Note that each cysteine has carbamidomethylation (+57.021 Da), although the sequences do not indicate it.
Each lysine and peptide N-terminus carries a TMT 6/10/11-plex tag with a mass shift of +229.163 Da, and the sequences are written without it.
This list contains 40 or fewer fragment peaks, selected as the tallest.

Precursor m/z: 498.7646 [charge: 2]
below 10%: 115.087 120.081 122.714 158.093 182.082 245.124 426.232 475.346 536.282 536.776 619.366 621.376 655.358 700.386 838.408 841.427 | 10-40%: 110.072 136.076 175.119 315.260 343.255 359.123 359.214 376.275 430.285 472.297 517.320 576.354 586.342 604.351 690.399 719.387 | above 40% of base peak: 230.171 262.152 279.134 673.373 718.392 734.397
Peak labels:
279.134 y2
718.392 b5
230.171 intact tag
604.351 b4
690.399 a5
517.320 b3
343.255 b1
586.342 b4-H2O
315.260 a1
136.076 imm(Y)
430.285 b2
576.354 a4
700.386 b5-H2O
182.082 y1
Putative peptide: ISSSNPY
P(correct): 0.99
Modifications: only the fixed ones | Precursor error: +2.0 ppm | Cleavages seen: 6 of 6 | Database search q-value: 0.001 | Organism: Homo sapiens | Neutral mass: 995.515 Da

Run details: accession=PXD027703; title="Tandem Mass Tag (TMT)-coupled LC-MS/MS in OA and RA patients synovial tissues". The analysed material came from Homo sapiens. The sample: run type: fraction series; material: synovial tissue; mixed groups: rheumatoid arthritis pools and osteoarthritis pools; extract: high pH reversed-phase peptide fraction. Digestion of the proteins employed trypsin. Instrument = Q Exactive; fragmentation = HCD.